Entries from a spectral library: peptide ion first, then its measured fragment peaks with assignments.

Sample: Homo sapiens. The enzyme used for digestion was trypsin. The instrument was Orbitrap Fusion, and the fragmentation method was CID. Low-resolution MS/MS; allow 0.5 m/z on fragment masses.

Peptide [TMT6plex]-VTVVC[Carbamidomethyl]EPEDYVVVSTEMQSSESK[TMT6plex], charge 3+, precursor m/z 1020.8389
1192.41;100%
810.66;98% (b12 2+)
761.07;87% (b11 2+)
860.16;83% (b13 2+)
766.62;61% (y5)
1343.64;60%
711.79;51%
1719.03;39% (b13)
1720.02;39% (b13 isotope)
463.38;38% (y2)
903.70;32% (b14 2+)
1000.20;30%
917.38;29% (b6)
679.36;28% (y4)
1191.23;25%
894.38;25% (y6)
376.38;25% (y1)
1084.21;24% (b17 2+)
1520.86;20% (b11)
1619.95;19% (b12)
996.89;19%
592.36;19% (y3)
1620.92;18% (b12 isotope)
936.44;18%
1008.94;18%
1154.29;17%
1721.01;16%
912.32;15%
1521.84;14% (b11 isotope)
628.42;14% (b4)
1155.28;14%
1290.72;13% (b21-H2O 2+)
862.12;13%
945.57;13%
1182.84;12% (b19-H2O 2+)
994.46;12%
895.37;12% (y6 isotope)
730.39;12%
1255.43;12% (y9)
1258.43;12%
1003.37;12%
992.06;11%
1066.71;11%
1129.42;11%
1002.60;11%
918.49;11% (b6 isotope)
630.13;11%
1342.44;10%
1259.56;10%
661.62;10%
1144.53;10%
989.19;10%
1007.98;10%
1697.94;10%
1026.30;10%
1225.81;9%
1125.14;9%
1005.38;9%
844.51;9%
1007.18;9%
1306.40;9%
985.09;9%
967.16;9%
1299.68;9% (b21 2+)
Estimated probability: 99%

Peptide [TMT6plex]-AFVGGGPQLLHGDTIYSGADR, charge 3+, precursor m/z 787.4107
734.36;100%
945.04;82%
1054.19;43% (y10)
596.60;36% (y11 2+)
718.33;31% (b6)
473.39;29% (y13 3+)
529.19;29% (b3-H2O or b9 2+)
1169.41;28% (b10)
1055.13;28% (y10 isotope)
1191.26;26% (y11)
1170.53;25% (b10 isotope)
740.18;23% (b13 2+)
1192.27;22% (y11 isotope)
1056.22;22%
943.33;17% (b8)
1093.55;16% (b20 2+)
1057.53;16%
882.31;15% (y8)
1102.06;14%
653.49;13% (b11 2+)
719.40;13% (b6 isotope)
654.53;12%
668.25;12% (y6)
997.10;10% (y9)
682.65;10% (b12 2+)
1094.47;9%
472.37;8%
661.46;8%
998.31;8%
760.68;8%
838.53;8%
759.27;7%
883.33;7% (y8 isotope)
587.71;7%
957.35;7%
847.20;7%
761.50;7%
766.08;7%
547.42;7%
1103.88;7%
702.13;7%
1304.44;7% (y12)
640.00;7%
635.62;6%
735.44;6%
907.21;6% (y18 2+)
775.99;6%
669.50;6%
774.80;6%
773.25;6% (y14 2+)
604.38;6%
864.73;6%
766.98;6%
1193.40;5%
616.50;5%
770.07;5%
376.33;5%
936.26;5%
1103.14;5%
1030.71;5%
755.62;5%
1305.38;5% (y12 isotope)
417.02;5%
808.32;5%
Estimated probability: 99%